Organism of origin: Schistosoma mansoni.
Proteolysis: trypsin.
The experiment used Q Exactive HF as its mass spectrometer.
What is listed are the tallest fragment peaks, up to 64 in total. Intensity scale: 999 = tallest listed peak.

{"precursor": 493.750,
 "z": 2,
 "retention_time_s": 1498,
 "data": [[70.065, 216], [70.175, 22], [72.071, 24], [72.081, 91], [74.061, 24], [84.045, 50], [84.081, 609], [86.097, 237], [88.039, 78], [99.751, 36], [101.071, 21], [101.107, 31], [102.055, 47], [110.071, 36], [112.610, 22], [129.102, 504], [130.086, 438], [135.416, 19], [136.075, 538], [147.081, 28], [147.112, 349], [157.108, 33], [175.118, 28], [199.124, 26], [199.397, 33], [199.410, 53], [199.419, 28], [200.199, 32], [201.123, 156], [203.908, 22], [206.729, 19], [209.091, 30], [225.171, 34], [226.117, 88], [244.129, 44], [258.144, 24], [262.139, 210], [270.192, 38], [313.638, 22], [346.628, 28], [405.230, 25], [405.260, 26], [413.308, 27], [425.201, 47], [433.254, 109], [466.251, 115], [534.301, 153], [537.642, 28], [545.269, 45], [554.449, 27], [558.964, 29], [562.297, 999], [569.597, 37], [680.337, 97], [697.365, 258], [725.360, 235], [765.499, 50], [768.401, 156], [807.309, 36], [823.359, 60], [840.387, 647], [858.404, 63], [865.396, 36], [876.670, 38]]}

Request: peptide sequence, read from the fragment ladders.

Precursor neutral mass is 985.485 Da (m/z 493.750, charge state 2+).

In the y series, reading runs from the C-terminus and begins at water plus a proton (19.018):
y1 147.112: +128.094 = K
y2 262.139: +115.027 = D
y3 425.201: +163.062 = Y
From the final y ion to the whole peptide (MH+): 561.29 = residues not identified by this step

b series, N-terminal end first, starting from the mass of a proton (1.007):
b2 270.192: +269.185 = a gap that may be L/I + R (this step gives no order)
b3 433.254: +163.062 = Y
b4 562.297: +129.043 = E
b5 725.360: +163.063 = Y
b6 840.387: +115.027 = D
MH+ minus water minus the last b ion: 128.10 = K

Result: <gap 269.185>YEYDK, incomplete where a mass is shown.

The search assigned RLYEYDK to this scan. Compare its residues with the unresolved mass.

Gap 269.185 -> RL (269.185)
Calculated mass 985.487 Da; observed 985.485 Da.

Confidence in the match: confident
Fragment matches: b4 at 562.30; b6 at 840.39; imm K-NH3 at 84.08; imm Y at 136.08; y1-H2O at 129.10; y1-NH3 at 130.09; y1 at 147.11; a5 at 697.37; imm L/I at 86.10; b5 at 725.36; y2 at 262.14; a4 at 534.30; b3 at 433.25; imm D at 88.04; b6-NH3 at 823.36; imm E-H2O at 84.05; imm E at 102.06; y3 at 425.20; b4-NH3 at 545.27; y2-H2O at 244.13; b2 at 270.19; imm K at 101.11; a3 at 405.26